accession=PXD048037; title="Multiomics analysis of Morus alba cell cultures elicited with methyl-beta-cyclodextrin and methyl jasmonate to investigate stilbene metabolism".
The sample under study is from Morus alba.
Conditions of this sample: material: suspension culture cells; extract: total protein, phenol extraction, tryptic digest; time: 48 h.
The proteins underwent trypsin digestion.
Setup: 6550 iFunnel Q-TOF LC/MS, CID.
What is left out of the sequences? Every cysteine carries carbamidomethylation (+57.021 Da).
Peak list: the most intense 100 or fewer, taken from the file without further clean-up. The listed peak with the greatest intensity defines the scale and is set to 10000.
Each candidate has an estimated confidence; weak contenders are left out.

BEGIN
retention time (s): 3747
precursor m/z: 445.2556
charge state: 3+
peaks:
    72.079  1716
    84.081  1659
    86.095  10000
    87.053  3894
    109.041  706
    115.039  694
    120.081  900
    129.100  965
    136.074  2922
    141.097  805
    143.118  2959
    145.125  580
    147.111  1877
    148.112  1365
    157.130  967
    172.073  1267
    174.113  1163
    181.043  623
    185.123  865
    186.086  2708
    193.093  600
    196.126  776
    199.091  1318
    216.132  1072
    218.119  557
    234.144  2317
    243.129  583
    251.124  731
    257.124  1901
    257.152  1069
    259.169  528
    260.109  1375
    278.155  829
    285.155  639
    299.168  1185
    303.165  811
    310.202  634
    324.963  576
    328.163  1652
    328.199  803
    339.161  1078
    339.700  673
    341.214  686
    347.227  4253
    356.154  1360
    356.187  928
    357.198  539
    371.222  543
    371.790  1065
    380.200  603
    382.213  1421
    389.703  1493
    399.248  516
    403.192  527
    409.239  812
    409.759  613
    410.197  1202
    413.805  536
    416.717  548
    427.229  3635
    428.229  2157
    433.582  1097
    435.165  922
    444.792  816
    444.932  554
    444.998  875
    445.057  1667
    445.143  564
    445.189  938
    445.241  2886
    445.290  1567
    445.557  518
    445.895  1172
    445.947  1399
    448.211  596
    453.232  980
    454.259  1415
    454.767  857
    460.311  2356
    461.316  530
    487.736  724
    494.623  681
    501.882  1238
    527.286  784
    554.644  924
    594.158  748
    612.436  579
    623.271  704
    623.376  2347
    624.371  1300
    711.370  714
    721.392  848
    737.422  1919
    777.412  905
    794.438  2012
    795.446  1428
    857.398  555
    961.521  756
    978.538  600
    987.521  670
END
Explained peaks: 72.079 is immonium V, 84.081 is immonium K-NH3, 86.095 is immonium L/I, 129.100 is y1-H2O, 136.074 is immonium Y, 147.111 is y1, 172.073 is internal GN, 186.086 is b2, 216.132 is y2-H2O, 234.144 is y2, 257.124 is b3, 285.155 is internal NAV, 328.199 is a4, 339.161 is b4-NH3, 347.227 is y3, 356.187 is b4, 410.197 is b5-NH3, 427.229 is b5, 428.229 is b5 isotope, 454.259 is y8++, 460.311 is y4, 461.316 is y4 isotope, 623.376 is y5, 711.370 is b8, 737.422 is y6, 777.412 is y7-NH3, 794.438 is y7, 795.446 is y7 isotope, 857.398 is b9-NH3, 961.521 is y9-NH3, 978.538 is y9, 987.521 is b10
Proposed peptide: ANAVALGNYLISK (prob. 0.99)
PTMs: none
Theoretical neutral mass: 1332.7402 Da
Mass error: +3.6 ppm
Intensity explained: 47%
Bond coverage: 11 of 12
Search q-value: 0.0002
Order taken from the database: A1-N2